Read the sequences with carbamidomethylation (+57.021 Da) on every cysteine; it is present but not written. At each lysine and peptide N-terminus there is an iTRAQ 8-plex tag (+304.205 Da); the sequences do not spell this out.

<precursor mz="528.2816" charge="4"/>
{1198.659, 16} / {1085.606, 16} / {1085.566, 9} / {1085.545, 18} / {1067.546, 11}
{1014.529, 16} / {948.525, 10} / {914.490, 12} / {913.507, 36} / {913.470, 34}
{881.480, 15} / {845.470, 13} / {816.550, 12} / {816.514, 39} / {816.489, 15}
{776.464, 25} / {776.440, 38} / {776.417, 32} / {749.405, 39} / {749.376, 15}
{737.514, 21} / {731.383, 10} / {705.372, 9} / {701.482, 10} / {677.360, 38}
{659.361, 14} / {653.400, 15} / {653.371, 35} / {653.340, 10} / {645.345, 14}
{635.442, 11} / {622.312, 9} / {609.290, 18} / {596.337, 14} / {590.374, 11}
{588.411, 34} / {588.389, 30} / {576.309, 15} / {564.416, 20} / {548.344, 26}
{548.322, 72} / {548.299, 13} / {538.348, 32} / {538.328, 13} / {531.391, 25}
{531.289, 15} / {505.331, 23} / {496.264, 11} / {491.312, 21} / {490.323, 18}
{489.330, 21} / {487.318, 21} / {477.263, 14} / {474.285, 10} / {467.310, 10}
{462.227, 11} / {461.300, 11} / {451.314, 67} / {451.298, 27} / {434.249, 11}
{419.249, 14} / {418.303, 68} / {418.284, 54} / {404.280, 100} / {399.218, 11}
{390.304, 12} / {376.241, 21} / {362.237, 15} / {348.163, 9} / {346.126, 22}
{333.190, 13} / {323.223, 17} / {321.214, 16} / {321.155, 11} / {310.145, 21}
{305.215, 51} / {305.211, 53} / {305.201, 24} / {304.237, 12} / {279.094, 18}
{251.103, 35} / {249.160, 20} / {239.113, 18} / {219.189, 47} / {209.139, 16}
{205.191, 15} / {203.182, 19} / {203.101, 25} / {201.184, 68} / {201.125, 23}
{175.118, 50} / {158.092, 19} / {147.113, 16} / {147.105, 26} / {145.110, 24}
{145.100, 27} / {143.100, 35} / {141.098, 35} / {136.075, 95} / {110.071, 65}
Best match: VTEDYIATHVEPIYR, confident, 99%
Formula: C89[13C]7H148N23[15N]O29
Calculated mass: 2109.1049 Da
Precursor mass error: -3.6 ppm
Explained intensity: 31%
Cleavages seen: 11 of 14
Fragment matches: {"175.118": "y(1)", "548.322": "y(4)", "677.360": "y(5)", "776.440": "y(6)", "913.507": "y(7)", "1014.529": "y(8)", "1085.566": "y(9)", "1198.659": "y(10)", "404.280": "b(1)", "505.331": "b(2)", "749.405": "b(4)", "158.092": "y(1)-NH3", "321.155": "y(2)-NH3", "531.289": "y(4)-NH3", "659.361": "y(5)-H2O", "1067.546": "y(9)-H2O", "487.318": "b(2)-H2O", "731.383": "b(4)-H2O", "346.126": "TED internal", "110.071": "H immonium", "136.075": "Y immonium", "305.215": "tag ion"}

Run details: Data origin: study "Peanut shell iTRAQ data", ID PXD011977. Biological source: Arachis hypogaea. The digestion used trypsin. The instrument in this experiment was TripleTOF 5600.